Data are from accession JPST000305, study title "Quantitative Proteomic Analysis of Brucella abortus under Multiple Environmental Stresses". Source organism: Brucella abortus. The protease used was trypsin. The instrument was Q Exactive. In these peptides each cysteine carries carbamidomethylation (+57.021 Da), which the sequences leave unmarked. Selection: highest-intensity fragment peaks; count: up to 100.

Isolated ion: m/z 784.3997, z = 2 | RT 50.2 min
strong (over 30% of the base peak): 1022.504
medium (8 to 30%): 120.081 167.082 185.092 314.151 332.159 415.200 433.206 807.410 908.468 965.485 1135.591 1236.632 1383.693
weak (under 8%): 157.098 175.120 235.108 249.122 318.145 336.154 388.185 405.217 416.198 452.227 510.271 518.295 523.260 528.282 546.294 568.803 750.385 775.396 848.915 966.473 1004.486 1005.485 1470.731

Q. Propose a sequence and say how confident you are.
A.
* PSFTLGGTGGGIAYNR	confident, 99%

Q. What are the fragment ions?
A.
120.081 imm F
157.098 a2
167.082 b2-H2O
175.120 y1
185.092 b2
235.108 SF internal
249.122 FT internal
314.151 b3-H2O
318.145 SFT-H2O internal
332.159 b3
336.154 SFT internal
405.217 a4
415.200 b4-H2O
433.206 b4
452.227 y3
518.295 a5
523.260 y4
528.282 b5-H2O
546.294 b5
750.385 y7
775.396 prec-H2O 2+
807.410 y8
908.468 y9
965.485 y10
1004.486 y11-H2O
1005.485 y11-NH3
1022.504 y11
1135.591 y12
1236.632 y13
1383.693 y14
1470.731 y15

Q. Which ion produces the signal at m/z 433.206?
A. That peak, m/z 433.206, is b4: the first 4 residues (PSFT), charge 1+.

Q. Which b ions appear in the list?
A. b2, b3, b4 and b5.

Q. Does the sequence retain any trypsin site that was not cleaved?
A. There are none.

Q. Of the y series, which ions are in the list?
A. y1, y3, y4, y7, y8, y9, y10, y11, y12, y13, y14 and y15.